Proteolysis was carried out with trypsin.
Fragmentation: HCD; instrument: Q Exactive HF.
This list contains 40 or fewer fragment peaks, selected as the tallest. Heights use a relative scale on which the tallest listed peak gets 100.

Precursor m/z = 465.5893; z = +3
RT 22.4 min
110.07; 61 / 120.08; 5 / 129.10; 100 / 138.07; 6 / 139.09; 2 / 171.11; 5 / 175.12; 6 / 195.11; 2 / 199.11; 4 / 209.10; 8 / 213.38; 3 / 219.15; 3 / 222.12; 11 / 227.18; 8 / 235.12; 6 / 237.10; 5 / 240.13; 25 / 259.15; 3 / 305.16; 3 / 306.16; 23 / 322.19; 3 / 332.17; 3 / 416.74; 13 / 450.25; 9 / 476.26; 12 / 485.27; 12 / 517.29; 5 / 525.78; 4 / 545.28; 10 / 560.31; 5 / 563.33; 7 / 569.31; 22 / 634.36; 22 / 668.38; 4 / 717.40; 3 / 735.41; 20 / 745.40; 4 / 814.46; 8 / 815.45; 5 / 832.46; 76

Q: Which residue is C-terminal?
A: R, arginine.

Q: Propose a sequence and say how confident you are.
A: EKPAHPTAIQFR - 0.99

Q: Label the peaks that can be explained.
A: 110.07 = immonium H; 120.08 = immonium F; 171.11 = int(PT-CO); 175.12 = y1; 199.11 = int(PT); 209.10 = int(AH); 235.12 = int(HP); 240.13 = b2-H2O; 305.16 = y2-NH3; 306.16 = int(PAH); 322.19 = y2; 416.74 = y7(2+); 450.25 = y3; 476.26 = y8-H2O(2+); 485.27 = y8(2+); 545.28 = b5-H2O; 560.31 = y10-H2O(2+); 563.33 = y4; 569.31 = y10(2+); 634.36 = y5; 717.40 = y6-H2O; 735.41 = y6; 814.46 = y7-H2O; 815.45 = y7-NH3; 832.46 = y7